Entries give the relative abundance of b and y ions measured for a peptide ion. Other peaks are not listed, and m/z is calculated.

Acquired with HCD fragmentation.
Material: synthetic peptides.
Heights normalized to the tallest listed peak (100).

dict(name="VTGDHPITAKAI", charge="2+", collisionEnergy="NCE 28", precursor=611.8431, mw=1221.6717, mass=np.array([132.102,201.123,203.139,331.234,373.172,402.271,425.761,446.730,503.319,510.231,510.777,511.785,546.296,562.309,607.283,713.456,720.367,821.415,850.515,892.452,1020.547,1022.563,1091.584,1123.611]), I=np.array([8,13,31,12,4,6,7,2,6,35,28,11,100,21,4,28,14,17,7,67,33,12,3,5]), label=["y1","b2","y2","y3","b4","y4","y8++","b9++","y5","b5","b10++","y10++","b11++","y11++","b6","y7","b7","b8","y8","b9","b10","y10","b11","y11"])

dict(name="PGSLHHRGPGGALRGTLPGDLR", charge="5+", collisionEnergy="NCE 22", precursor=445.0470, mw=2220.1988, mass=np.array([175.119,242.114,246.632,279.156,288.203,355.198,403.230,460.251,465.257,484.264,492.257,517.947,531.638,555.641,557.304,577.324,606.999,645.342,718.902]), I=np.array([1,1,6,26,50,1,1,11,1,13,3,22,1,100,13,20,13,3,1]), label=["y1","b3","b5++","y5++","y2","b4","y3","y4","b14+++","b15+++","b5","b16+++","y16+++","b17+++","y5","y17+++","b19+++","b20+++","y15++"])

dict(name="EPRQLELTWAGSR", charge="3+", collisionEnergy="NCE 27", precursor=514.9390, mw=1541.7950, mass=np.array([175.119,262.151,288.648,312.677,319.172,339.172,377.198,383.204,390.210,395.714,433.740,484.264,511.262,576.289,577.304,612.822,624.346,658.857,677.337,707.383,753.389,790.421,866.473,919.463,967.521,1153.600]), I=np.array([4,2,15,2,53,8,7,2,98,2,6,9,3,100,26,1,12,1,58,3,30,21,19,3,16,1]), label=["y1","y2","y5++","b5++","y3","y6++","b6++","b3","y4","y7++","b7++","b8++","b4","y5","b9++","b10++","b5","y11++","y6","y12++","b6","y7","b7","y8","b8","b9"])

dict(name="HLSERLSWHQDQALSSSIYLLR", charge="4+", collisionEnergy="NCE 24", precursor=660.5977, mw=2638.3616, mass=np.array([175.119,251.150,288.203,339.221,401.287,463.893,469.769,506.580,530.259,564.350,567.953,596.964,625.975,637.823,677.434,695.337,759.366,764.466,794.884,851.499,894.942,938.531,981.974,1038.516,1051.615]), I=np.array([4,3,6,3,10,6,3,37,100,50,40,28,4,5,16,10,11,18,47,26,11,51,8,5,8]), label=["y1","b2","y2","y5++","y3","b11+++","y8++","b12+++","b13+++","y4","b14+++","b15+++","b16+++","b10++","y5","b11++","b12++","y6","b13++","y7","b15++","y8","b17++","b18++","y9"])

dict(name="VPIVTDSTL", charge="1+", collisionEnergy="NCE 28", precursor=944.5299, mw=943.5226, mass=np.array([197.128,233.150,310.213,320.182,409.281,435.209,510.329,536.256,625.356,635.325,712.388,813.435,845.461]), I=np.array([25,5,100,3,69,1,23,12,54,21,27,13,20]), label=["b2","y2","b3","y3","b4","y4","b5","y5","b6","y6","b7","b8","y8"])

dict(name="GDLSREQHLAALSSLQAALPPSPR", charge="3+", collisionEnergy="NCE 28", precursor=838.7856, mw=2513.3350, mass=np.array([175.119,272.172,277.158,456.257,462.220,518.762,553.309,589.799,646.341,658.315,666.393,689.857,733.373,737.430,786.374,789.915,808.468,853.945,889.463,923.433,924.982,929.021,936.526,981.524,1036.517,1049.610,1107.554,1136.642,1178.591,1223.674,1291.675,1336.758,1378.707,1407.795,1478.833]), I=np.array([3,4,8,6,11,16,100,53,21,2,17,15,9,27,5,7,24,30,31,6,33,7,27,18,10,6,4,10,4,16,5,6,2,5,5]), label=["y1","y2","y5++","y4","b8++","b9++","y5","b11++","b12++","b6","y6","b13++","b14++","y7","b7","b15++","y8","b16++","b17++","b8","b18++","y18++","y9","b19++","b9","y10","b10","y11","b11","y12","b12","y13","b13","y14","y15"])

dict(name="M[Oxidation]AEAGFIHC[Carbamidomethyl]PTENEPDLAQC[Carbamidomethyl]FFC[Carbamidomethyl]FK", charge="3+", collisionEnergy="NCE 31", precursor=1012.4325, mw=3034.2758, mass=np.array([147.113,219.080,294.181,348.122,419.159,437.200,454.212,476.181,601.280,616.265,623.249,680.787,716.823,736.333,737.808,748.349,802.329,873.392,908.369,908.379,1033.423,1036.438,1107.475,1150.482,1220.559,1231.523,1335.586,1344.588,1360.566,1432.639,1474.609,1603.652,1675.724]), I=np.array([14,100,25,73,19,5,63,5,45,9,13,5,40,8,5,38,15,13,60,60,20,41,60,4,22,7,18,5,9,85,6,13,5]), label=["y1","b2","y2","b3","b4","b8++","y3","b5","y4","b11++","b6","b12++","y11++","b7","b13++","y5","b14++","b8","b16++","y6","b9","y7","y8","y18++","y9","b11","y10","y22++","b12","y11","b13","b14","y13"])

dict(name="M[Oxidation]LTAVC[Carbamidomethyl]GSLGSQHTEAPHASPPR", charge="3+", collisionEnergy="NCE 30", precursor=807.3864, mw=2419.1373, mass=np.array([175.119,261.127,362.174,369.224,532.280,600.299,736.355,761.405,832.442,836.414,864.924,944.940,994.474,1029.992,1080.516]), I=np.array([9,52,13,23,7,8,14,29,9,9,41,100,30,48,59]), label=["y1","b2","b3","y3","b5","y11++","y14++","y7","y8","y16++","y17++","y18++","y19++","y20++","y21++"])

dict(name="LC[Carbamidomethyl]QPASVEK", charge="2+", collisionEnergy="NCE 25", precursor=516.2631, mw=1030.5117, mass=np.array([147.113,274.122,276.155,315.676,375.224,379.706,402.181,459.721,462.256,499.233,533.293,570.270,630.346,657.302,756.371,758.404,885.413,918.435]), I=np.array([3,68,4,1,2,2,19,39,5,1,3,2,100,1,1,66,1,13]), label=["y1","b2","y2","y6++","y3","y7++","b3","y8++","y4","b4","y5","b5","y6","b6","b7","y7","b8","y8"])